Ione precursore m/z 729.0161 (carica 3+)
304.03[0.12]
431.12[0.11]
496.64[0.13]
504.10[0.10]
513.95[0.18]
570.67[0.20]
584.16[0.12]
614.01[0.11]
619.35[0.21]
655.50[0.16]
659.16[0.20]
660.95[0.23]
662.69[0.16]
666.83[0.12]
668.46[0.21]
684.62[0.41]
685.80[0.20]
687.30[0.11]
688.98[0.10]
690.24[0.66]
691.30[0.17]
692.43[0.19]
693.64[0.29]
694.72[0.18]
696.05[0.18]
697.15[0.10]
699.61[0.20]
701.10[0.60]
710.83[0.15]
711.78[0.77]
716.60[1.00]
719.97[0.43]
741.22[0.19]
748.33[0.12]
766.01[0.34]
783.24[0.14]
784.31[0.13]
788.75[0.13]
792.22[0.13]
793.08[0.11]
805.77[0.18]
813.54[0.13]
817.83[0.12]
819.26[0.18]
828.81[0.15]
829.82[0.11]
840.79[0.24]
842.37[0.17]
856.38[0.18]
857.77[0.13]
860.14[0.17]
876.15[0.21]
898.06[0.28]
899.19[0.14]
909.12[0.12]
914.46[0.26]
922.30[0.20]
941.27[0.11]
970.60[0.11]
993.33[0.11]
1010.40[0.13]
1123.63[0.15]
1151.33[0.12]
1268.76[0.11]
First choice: NDLQLQVQAEADGLADAEER (prob. 0.90)
PTMs: none; Monoisotopic mass: 2184.0295 Da; Matched intensity: 16%
Ion assignments: 304.03 -> y2 | 504.10 -> y4 | 619.35 -> y5 | 690.24 -> y6 | 857.77 -> y16++ | 584.16 -> b5 | 1010.40 -> b9 | 570.67 -> b10++ | 748.33 -> b14++ | 842.37 -> y8-H2O | 691.30 -> y6 iso1

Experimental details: The protein sample was treated with trypsin for digestion. Ions fragmented via CID. Fragment m/z values are accurate only to about 0.5.